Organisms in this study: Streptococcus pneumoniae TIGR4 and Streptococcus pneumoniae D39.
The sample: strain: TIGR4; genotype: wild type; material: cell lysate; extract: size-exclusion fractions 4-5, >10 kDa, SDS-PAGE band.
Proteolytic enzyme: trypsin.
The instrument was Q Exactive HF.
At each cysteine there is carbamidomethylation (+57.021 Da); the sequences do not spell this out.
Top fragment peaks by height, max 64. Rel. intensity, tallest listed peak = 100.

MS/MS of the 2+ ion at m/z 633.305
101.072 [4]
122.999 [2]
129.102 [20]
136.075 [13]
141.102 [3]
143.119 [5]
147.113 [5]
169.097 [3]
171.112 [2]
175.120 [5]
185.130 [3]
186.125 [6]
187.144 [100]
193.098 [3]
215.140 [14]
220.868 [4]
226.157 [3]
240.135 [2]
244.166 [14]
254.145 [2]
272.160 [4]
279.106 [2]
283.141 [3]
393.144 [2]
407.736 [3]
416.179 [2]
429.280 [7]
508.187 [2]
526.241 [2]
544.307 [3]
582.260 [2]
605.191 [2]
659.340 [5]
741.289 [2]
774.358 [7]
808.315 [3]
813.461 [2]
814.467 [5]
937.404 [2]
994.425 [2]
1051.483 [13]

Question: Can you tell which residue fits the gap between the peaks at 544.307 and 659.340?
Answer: The residue mass of aspartate (D) is 115.027, which matches the gap of 115.033.

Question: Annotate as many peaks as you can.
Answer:
y1-H2O 129.10
Y immonium 136.08
int(LG-CO) 143.12
y1 147.11
int(LG) 171.11
int(GK) 186.13
a2 187.14
b2 215.14
y2-H2O 226.16
y2 244.17
b3-H2O 254.15
b3 272.16
int(GGYD) 393.14
int(DDGK) 416.18
y4 429.28
y10++ 526.24
y5 544.31
y6 659.34
y7 774.36
y10 1051.48

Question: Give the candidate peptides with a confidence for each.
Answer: TLGGYDDDGKPK (prob. 0.99)

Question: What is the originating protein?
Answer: Cell wall-associated serine protease PrtA (prtA, A0A0H2ZRA8, Streptococcus pneumoniae), residues 964 to 975.

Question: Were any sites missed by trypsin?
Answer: The peptide contains none.

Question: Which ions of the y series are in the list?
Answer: y1, y2, y4, y5, y6, y7 and y10.